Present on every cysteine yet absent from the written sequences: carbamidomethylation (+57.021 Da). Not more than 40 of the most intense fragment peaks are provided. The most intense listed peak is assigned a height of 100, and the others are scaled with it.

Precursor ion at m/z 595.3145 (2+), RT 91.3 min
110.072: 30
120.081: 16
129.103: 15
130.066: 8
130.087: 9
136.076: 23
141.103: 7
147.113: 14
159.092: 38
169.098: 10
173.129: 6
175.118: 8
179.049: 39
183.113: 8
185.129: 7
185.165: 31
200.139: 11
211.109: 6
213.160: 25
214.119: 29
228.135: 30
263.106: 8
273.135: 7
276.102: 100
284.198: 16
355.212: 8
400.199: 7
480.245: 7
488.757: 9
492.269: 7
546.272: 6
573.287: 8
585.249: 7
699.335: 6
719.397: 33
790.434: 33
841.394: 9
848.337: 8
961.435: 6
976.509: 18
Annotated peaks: W immonium (159.092), y(8) (790.434), y(7) (719.397), H immonium (110.072), GGL internal (228.135), b(2) (214.119), y(9) (976.509), y(1)-H2O (129.103), y(1) (147.113), y(2)-H2O (200.139), y(9)++ (488.757), y(1)-NH3 (130.087), y(3) (355.212), b(3) (400.199), y(9)-NH3++ (480.245), y(4) (492.269)
Proposed sequence: VNWAGGLHHAK
Chance of being right: 99%
Chemical formula: C54H80N18O13
Calculated monoisotopic mass: 1188.6152 Da
Precursor error: -0.7 ppm
Residues whose order the peaks leave open: V1-N2, G5-L7, H9-A10

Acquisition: Sample details: organism: Gallus gallus; fraction: high-pH fraction 7. Proteins were subjected to digestion with trypsin. Measured on Q Exactive (HCD).